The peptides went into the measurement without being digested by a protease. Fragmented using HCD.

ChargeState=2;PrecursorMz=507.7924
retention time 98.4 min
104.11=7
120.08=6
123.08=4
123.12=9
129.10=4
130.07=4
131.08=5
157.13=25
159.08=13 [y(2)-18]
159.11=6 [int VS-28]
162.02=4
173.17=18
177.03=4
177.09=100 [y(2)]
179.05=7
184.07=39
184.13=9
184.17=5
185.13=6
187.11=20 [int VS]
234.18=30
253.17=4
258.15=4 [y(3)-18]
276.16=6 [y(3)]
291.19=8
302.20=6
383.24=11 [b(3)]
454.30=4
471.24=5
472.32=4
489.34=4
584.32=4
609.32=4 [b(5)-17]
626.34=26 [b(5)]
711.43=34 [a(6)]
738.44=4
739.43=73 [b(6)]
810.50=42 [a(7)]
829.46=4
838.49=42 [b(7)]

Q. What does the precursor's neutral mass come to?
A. With 1.00728 as the proton mass, (m/z − 1.00728) × 2 = 1013.570 Da.

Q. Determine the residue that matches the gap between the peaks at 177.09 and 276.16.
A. The spacing comes out at 99.07. That corresponds to valine (V), residue mass 99.07.

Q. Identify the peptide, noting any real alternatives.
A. [Acetyl]-ALRWGIVSA
Probability: 99%
Next best: none

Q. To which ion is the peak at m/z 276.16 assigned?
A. The m/z 276.16 peak is y(3), meaning the last 3 residues (VSA), charge 1+.

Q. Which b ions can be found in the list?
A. b3, b5, b6 and b7.